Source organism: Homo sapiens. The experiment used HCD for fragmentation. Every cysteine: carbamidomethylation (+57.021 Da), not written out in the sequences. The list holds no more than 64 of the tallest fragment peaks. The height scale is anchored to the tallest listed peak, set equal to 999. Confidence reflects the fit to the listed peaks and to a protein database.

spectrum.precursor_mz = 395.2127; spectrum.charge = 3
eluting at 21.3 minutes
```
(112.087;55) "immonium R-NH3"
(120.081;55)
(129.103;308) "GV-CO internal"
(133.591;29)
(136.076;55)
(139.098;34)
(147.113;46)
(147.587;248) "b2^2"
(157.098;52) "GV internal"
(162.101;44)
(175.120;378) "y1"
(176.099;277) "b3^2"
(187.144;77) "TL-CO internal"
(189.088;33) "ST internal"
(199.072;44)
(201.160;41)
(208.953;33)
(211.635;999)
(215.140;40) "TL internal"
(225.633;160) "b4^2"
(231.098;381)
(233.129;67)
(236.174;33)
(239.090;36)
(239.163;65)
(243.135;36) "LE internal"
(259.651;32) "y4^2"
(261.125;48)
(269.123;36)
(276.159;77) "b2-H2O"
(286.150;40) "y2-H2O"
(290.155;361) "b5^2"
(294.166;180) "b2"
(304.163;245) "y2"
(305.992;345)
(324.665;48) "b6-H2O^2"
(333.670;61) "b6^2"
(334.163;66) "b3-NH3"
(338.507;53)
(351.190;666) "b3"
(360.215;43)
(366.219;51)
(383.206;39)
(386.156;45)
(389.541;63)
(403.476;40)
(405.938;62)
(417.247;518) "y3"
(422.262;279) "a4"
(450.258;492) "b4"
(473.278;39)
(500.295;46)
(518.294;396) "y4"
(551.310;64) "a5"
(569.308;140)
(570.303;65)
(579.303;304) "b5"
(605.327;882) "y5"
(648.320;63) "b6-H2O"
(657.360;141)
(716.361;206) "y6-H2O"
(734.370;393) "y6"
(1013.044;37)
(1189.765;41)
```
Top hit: RHGVESTLER
Posterior probability: 99%
Mass error: +4.8 ppm
Explained intensity: 68%
Cleavages seen: 8 of 9
Protein match: Eukaryotic translation initiation factor 4 gamma 1 (EIF4G1, Q04637)
Residues: 1280-1289
Order not fixed by the main ion series: R1-H2